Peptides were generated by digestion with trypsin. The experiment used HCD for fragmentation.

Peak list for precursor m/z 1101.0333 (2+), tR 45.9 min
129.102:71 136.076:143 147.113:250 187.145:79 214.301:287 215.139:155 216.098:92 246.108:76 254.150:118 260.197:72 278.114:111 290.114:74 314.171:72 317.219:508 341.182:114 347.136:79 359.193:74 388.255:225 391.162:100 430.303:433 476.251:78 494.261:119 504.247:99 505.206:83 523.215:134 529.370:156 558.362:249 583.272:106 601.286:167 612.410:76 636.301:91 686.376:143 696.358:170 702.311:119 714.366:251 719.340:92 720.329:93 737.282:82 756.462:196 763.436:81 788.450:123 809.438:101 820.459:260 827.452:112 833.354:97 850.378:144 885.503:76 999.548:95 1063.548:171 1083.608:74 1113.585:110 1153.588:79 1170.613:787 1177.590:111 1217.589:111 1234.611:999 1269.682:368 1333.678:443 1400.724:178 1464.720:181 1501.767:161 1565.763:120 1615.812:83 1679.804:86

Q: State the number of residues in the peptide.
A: The peptide has 21 residues.

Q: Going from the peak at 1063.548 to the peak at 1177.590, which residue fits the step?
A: Here the gap is 114.042, a match for asparagine (N) with its residue mass of 114.043.

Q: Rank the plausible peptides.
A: LTGSYNTMVGNNEGSM(+15.99)VLGLK, highly likely or LTGSYNTMVGNNEGSM(+15.99)VLGIK, less likely
These differ only by I and L, which have the same mass.

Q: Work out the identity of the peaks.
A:
  147.113 y_1 +K
  260.197 y_2 +L
  317.219 y_3 +G
  430.303 y_4 +L
  529.370 y_5 +V
  763.436 y_7 +SM(+15.99)
  820.459 y_8 +G
  1063.548 y_10 +NE
  1177.590 y_11 +N
  1234.611 y_12 +G
  1333.678 y_13 +V
  1464.720 y_14 +M
  1565.763 y_15 +T
  1679.804 y_16 +N
  215.139 b_2 +LT
  359.193 b_4 +GS
  636.301 b_6 +YN
  129.102 y_1-H2O
  612.410 y_6-CH4SO
  756.462 y_8-CH4SO
  885.503 y_9-CH4SO
  999.548 y_10-CH4SO
  1113.585 y_11-CH4SO
  1170.613 y_12-CH4SO
  1217.589 y_12-NH3
  1269.682 y_13-CH4SO
  1400.724 y_14-CH4SO
  1501.767 y_15-CH4SO
  1615.812 y_16-CH4SO
  254.150 b_3-H2O
  341.182 b_4-H2O
  504.247 b_5-H2O
  719.340 b_7-H2O
  850.378 b_8-H2O
  187.145 a_2
  216.098 internal NT
  246.108 internal TGS
  278.114 internal YN
  347.136 internal NTM
  391.162 internal GSM(+15.99)V
  136.076 Y immonium

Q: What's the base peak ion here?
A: Peak m/z 1234.611 -> y_12: the last 12 residues (GNNEGSMVLGLK), charge 1+.

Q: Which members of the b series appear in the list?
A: b2, b4 and b6.

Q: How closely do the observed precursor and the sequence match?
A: That is an error of +0.7 ppm, since the calculated m/z is 1101.0325.